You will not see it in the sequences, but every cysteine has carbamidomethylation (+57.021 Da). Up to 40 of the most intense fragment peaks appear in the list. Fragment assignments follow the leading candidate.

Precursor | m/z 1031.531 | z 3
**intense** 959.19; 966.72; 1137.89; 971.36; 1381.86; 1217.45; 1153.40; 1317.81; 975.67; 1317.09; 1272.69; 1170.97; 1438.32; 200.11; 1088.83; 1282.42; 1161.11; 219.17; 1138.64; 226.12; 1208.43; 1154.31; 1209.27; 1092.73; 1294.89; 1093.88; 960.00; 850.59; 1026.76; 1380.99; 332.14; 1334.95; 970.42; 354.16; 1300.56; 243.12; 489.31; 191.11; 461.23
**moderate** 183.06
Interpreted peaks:
191.11	a2
219.17	b2
332.14	b3
461.23	b4
850.59	y7
959.19	y25^3+
970.42	b9-18
1088.83	y19^2+
1092.73	y9
1153.40	y20^2+
1217.45	y21^2+
1317.09	y23^2+
1380.99	y24^2+
Proposed peptide: SMLEAQQEALEELKLESAELYAEAIKR (prob. 90%)
Mods: none; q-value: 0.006; From protein: Large ribosomal subunit protein mL40 (Mrpl40, Q9Z2Q5); Location: 138-164; Taxon: Mus musculus; Order not fixed by the main ion series: S1-M2, A5-Q6, A9-A18, E19-L20, Y21-R27

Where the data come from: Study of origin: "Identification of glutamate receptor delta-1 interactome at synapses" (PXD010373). organism=Mus musculus. Sample conditions: strain: Swiss; material: brain synaptic membrane fraction; time: postnatal day 15; extract: immunoprecipitation, on-bead tryptic digest. Proteolysis: trypsin. Fragment spectra were generated by HCD and measured on Orbitrap Fusion Lumos. Fragments were measured at unit resolution, so match them within 0.5 m/z.